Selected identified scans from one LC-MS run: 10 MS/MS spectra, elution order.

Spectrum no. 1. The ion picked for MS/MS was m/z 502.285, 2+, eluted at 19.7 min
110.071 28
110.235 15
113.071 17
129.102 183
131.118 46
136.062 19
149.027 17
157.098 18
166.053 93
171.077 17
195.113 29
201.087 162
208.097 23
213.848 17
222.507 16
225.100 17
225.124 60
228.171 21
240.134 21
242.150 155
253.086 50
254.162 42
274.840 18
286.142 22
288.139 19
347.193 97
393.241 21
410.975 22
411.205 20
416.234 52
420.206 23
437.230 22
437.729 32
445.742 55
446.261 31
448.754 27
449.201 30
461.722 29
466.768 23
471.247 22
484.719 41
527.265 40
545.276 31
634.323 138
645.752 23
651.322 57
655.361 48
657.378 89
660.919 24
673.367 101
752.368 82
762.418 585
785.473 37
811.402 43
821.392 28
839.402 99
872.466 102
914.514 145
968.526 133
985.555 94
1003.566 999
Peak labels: 201.087 y2-18 | 225.124 b2-17 | 242.150 b2 | 288.139 int GMV | 347.193 y3 | 393.241 b7^2+ | 416.234 int KGMV | 437.230 y8-17^2+ | 445.742 y8^2+ | 446.261 y4 | 448.754 b8-18^2+ | 634.323 y6 | 657.378 b6 | 762.418 y7 | 785.473 b7 | 872.466 y8-18 | 914.514 b8 | 1003.566 parent
ID: LQKGMVKEA (0.99)
Modifications: none | Backbone bonds with an ion: 7 of 8 | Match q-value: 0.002 | Protein's organism: Homo sapiens

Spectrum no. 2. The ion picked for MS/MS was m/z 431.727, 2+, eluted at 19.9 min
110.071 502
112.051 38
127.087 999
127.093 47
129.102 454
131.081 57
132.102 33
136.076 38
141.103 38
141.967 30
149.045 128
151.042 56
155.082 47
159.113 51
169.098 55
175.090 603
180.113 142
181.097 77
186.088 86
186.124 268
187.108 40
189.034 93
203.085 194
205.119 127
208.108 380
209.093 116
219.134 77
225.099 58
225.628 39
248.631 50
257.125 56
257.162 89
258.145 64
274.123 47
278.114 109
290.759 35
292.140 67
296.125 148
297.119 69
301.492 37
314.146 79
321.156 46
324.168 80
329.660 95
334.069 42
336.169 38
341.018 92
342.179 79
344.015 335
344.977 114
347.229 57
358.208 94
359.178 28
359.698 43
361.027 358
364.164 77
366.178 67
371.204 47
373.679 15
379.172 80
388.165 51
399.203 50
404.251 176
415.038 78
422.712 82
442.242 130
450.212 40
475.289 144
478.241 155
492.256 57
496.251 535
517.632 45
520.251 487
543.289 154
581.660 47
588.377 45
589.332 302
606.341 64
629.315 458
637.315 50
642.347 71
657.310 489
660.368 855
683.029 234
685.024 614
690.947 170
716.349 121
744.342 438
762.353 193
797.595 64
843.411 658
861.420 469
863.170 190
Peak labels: 175.090 a2 | 203.085 b2 | 219.134 y2 | 274.123 b3 | 347.229 y3 | 388.165 b4 | 404.251 y4 | 475.289 y5 | 589.332 y6 | 660.368 y7
ID: AMANAGKTV (0.99)
Modifications: none | Backbone bonds with an ion: 6 of 8 | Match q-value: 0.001 | Protein's organism: Homo sapiens

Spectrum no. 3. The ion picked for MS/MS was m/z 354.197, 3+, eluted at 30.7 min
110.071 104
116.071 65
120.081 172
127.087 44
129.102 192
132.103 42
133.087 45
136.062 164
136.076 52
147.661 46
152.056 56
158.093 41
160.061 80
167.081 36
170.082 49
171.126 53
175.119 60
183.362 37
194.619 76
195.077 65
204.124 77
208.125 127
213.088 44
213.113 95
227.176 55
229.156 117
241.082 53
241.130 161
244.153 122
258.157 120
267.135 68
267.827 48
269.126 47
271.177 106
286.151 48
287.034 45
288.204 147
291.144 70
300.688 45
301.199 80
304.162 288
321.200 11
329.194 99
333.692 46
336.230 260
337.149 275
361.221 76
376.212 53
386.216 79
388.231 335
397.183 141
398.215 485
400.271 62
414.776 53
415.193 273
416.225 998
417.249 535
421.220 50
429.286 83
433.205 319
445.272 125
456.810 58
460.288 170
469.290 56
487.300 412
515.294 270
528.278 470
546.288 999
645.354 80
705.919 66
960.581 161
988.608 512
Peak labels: 132.103 y1 | 241.130 b2-17 | 258.157 b2 | 271.177 y2-17 | 286.151 int ER | 288.204 y2 | 301.199 a3 | 329.194 b3 | 388.231 a4 | 397.183 int EER-18 | 398.215 b4-18 | 415.193 int EER | 416.225 b4 | 417.249 y3 | 487.300 a5 | 515.294 b5 | 528.278 y4-18 | 546.288 y4 | 645.354 y5
ID: TRASVEERI (0.85) / TRASVEERL (0.10)
The sequence fits with Ile and with Leu.
Modifications: none | Backbone bonds with an ion: 7 of 8

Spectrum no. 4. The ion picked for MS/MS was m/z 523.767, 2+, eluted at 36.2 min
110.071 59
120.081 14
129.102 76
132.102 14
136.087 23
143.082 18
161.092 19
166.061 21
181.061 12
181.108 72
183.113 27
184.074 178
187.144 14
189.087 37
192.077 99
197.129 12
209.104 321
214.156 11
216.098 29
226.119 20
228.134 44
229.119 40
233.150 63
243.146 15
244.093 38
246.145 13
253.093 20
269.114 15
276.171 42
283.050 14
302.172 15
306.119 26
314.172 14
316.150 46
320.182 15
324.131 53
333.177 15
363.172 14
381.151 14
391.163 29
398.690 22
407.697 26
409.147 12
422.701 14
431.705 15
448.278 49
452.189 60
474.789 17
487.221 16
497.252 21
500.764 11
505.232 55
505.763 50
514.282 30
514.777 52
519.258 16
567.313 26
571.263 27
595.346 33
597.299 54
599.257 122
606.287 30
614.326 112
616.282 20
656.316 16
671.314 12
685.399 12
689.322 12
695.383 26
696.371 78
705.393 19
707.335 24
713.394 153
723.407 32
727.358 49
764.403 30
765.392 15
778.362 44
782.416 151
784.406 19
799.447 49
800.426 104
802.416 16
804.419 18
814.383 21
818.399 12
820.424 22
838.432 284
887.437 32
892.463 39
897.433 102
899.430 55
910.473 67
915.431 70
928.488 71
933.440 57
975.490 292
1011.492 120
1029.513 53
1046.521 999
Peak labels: 110.071 immonium H | 120.081 immonium F | 132.102 y1 | 181.108 a2 | 209.104 b2 | 233.150 y2 | 302.172 y3-18 | 306.119 b3-18 | 320.182 y3 | 324.131 b3 | 381.151 int HDQ | 391.163 int DQF | 398.690 b7-18^2+ | 407.697 b7^2+ | 448.278 y4 | 452.189 b4 | 519.258 int DQFK | 571.263 a5 | 595.346 y5 | 599.257 b5 | 705.393 y6-18 | 723.407 y6 | 727.358 b6 | 814.383 b7 | 820.424 y7-18 | 838.432 y7 | 887.437 a8 | 915.431 b8 | 975.490 y8 | 1046.521 parent
ID: AHDQFKSTL (0.99)
Modifications: none | Backbone bonds with an ion: 8 of 8 | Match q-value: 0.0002 | Protein's organism: Homo sapiens
Another precursor seems to contribute: QIRSEVSQV (2+, m/z 523.29): 246.145 y2 | 333.177 y3 | 614.326 b5 | 713.394 b6 | 800.426 b7 | 804.419 y7 | 928.488 b8

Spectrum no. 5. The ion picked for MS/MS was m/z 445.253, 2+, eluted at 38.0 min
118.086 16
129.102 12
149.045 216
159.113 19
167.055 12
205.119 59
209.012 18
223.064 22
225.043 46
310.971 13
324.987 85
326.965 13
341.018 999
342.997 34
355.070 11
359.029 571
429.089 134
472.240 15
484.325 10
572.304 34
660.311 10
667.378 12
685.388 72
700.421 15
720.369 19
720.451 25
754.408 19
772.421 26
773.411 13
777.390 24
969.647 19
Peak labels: 118.086 y1 | 205.119 y2 | 572.304 b6 | 667.378 b7-18 | 685.388 b7 | 754.408 b8-18 | 772.421 b8
ID: KPSGTTISV (0.90)
Modifications: none | Backbone bonds with an ion: 3 of 8 | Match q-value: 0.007 | Protein's organism: Homo sapiens

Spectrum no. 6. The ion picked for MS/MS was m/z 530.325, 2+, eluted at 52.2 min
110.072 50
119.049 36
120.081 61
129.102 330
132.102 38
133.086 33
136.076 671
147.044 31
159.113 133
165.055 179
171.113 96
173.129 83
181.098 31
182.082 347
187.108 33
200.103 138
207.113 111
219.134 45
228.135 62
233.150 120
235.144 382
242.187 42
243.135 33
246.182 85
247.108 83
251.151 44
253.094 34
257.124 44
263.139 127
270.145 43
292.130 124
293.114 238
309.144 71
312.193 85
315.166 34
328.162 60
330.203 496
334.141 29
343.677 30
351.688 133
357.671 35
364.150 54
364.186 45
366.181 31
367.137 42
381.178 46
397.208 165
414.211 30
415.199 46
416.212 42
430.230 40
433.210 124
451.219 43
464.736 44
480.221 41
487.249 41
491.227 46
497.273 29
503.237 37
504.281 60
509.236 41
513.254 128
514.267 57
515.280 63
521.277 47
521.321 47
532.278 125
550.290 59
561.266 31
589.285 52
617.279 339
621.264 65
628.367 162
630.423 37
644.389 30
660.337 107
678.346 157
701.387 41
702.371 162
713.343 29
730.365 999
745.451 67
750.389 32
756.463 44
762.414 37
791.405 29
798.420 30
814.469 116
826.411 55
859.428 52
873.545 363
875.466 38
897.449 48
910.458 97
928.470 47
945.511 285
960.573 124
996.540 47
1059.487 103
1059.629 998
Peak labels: 159.113 a2 | 187.108 b2 | 246.182 y2 | 430.230 b4 | 487.249 b5 | 521.321 parent-18^2+ | 630.423 y6 | 701.387 b7 | 745.451 y7 | 814.469 b8 | 873.545 y8
ID: SVKDGTILKV (0.90)
Modifications: none | Backbone bonds with an ion: 6 of 9 | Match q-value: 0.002 | Protein's organism: Homo sapiens
Another precursor seems to contribute: IHDHNIPTL (2+, m/z 530.28): 132.102 y1 | 233.150 y2 | 251.151 b2 | 330.203 y3 | 366.181 b3 | 503.237 b4 | 617.279 b5 | 730.365 b6 | 928.470 b8

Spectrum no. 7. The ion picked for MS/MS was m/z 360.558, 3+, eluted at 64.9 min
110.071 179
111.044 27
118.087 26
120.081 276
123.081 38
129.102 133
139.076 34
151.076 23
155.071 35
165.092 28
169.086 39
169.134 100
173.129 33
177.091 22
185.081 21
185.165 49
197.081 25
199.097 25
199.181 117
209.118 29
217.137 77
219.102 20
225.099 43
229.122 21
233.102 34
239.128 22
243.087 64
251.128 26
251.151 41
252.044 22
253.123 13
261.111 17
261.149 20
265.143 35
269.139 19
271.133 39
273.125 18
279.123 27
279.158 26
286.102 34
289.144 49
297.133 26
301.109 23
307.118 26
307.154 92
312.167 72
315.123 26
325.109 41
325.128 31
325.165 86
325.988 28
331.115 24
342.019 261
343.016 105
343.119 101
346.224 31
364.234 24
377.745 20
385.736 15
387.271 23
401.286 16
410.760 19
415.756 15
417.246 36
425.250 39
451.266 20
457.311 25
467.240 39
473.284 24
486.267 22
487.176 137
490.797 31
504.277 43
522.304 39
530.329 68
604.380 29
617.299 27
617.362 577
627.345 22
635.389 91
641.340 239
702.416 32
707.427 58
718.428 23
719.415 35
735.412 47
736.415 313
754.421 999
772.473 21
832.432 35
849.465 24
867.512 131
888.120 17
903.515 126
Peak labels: 110.071 immonium H | 185.165 a2 | 364.234 int LIH | 417.246 y3 | 425.250 y7-18^2+ | 451.266 int LIHS | 486.267 int SIRE | 490.797 y8^2+ | 530.329 y4 | 617.362 y5 | 736.415 y6-18 | 754.421 y6 | 867.512 y7
ID: VLIHSIREI (0.99)
Modifications: none | Backbone bonds with an ion: 6 of 8 | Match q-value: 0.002 | Protein's organism: Homo sapiens

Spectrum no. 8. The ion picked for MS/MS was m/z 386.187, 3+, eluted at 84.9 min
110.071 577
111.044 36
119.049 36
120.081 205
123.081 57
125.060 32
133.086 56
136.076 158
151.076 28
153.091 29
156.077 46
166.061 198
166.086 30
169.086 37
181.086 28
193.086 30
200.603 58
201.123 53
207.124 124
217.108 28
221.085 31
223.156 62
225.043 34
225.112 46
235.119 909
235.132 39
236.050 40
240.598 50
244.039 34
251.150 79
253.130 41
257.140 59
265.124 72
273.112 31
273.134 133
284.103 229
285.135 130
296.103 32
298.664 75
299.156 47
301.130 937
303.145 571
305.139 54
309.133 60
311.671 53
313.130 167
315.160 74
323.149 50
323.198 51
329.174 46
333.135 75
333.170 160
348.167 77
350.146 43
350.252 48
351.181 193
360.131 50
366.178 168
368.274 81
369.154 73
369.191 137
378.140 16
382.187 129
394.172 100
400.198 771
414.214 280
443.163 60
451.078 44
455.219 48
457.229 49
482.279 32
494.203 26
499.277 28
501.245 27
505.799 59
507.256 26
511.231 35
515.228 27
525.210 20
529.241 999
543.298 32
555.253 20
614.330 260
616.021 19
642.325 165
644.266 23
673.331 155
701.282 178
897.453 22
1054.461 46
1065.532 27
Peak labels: 110.071 immonium H | 120.081 immonium F | 136.076 immonium Y | 166.086 y1 | 200.603 y3^2+ | 207.124 int PH-28 | 223.156 int HI-28 | 235.119 int PH | 251.150 int HI | 265.124 b4^2+ | 273.134 a2 | 285.135 y2-18 | 301.130 b2 | 303.145 y2 | 350.146 int DPH | 366.178 int HID | 382.187 y3-18 | 400.198 y3 | 414.214 b3 | 457.229 int IDLD | 501.245 a4 | 511.231 b4-18 | 515.228 y4 | 529.241 b4 | 614.330 a5 | 642.325 b5
ID: YHIDLDPHF (0.99)
Modifications: none | Backbone bonds with an ion: 7 of 8 | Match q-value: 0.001 | Protein's organism: Homo sapiens

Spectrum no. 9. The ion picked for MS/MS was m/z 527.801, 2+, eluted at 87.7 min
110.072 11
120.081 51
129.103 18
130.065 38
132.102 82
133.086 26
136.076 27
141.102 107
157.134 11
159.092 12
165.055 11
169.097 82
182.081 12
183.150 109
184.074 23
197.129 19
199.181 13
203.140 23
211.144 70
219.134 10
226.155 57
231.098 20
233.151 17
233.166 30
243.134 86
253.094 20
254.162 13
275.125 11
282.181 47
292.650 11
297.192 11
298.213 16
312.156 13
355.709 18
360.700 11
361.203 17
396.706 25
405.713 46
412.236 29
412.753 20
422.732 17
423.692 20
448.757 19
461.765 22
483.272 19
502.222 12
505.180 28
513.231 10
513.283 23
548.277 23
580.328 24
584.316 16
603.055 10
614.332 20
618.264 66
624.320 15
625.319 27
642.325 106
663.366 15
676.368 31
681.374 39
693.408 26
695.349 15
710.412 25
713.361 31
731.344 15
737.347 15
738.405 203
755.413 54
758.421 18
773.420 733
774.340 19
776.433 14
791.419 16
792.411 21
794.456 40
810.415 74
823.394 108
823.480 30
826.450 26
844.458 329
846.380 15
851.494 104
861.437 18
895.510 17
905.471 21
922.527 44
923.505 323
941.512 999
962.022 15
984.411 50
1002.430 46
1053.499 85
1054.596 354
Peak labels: 132.102 y1 | 141.102 int PA-28 | 159.092 immonium W | 169.097 int PA | 183.150 a2 | 211.144 b2 | 226.155 int PK | 231.098 int TE | 243.134 y2-18 | 282.181 b3 | 297.192 int APK | 412.236 int PKW | 422.732 y7^2+ | 483.272 int APKW | 513.283 int PKWT | 548.277 y4 | 580.328 int PAPKW | 642.325 int PKWTE | 676.368 y5 | 681.374 int PAPKWT | 693.408 b6 | 755.413 y6-18 | 773.420 y6 | 794.456 b7 | 826.450 y7-18 | 844.458 y7 | 895.510 a8 | 923.505 b8 | 941.512 y8 | 1054.596 parent
ID: LPAPKWTEL (0.99)
Modifications: none | Backbone bonds with an ion: 8 of 8 | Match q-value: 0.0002 | Protein's organism: Homo sapiens
Another precursor seems to contribute: RPHFSIIAI (2+, m/z 527.31): 203.140 y2 | 254.162 b2 | 625.319 b5 | 738.405 b6 | 851.494 b7 | 922.527 b8

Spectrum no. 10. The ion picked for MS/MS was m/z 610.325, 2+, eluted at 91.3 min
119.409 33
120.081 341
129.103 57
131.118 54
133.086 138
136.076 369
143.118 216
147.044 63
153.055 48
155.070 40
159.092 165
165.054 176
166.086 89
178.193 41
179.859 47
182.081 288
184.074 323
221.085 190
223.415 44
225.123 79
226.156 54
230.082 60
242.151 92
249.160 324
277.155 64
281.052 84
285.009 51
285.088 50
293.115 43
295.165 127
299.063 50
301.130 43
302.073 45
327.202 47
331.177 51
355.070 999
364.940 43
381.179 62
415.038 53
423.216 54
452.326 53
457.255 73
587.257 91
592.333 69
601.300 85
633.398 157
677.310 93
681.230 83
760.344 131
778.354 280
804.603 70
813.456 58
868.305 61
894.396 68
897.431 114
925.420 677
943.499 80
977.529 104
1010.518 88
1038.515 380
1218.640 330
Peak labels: 136.076 immonium Y | 182.081 y1 | 249.160 a2 | 277.155 b2 | 295.165 y2 | 587.257 b4 | 633.398 y5 | 943.499 y7
ID: YLYM(ox)PKLLY (0.95)
Modifications: oxidation on M4 | Backbone bonds with an ion: 4 of 8 | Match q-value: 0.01 | Protein's organism: Homo sapiens

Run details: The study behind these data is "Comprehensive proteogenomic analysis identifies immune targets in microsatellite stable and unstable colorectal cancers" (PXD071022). Organism: Homo sapiens. The sample: material: primary tumor tissue (colon); clinical group: colorectal adenocarcinoma; extract: HLA class I peptides (W6/32 immunoprecipitation). Keep in mind that nobody digested this sample with a protease before measuring it. Instrument | Orbitrap Ascend.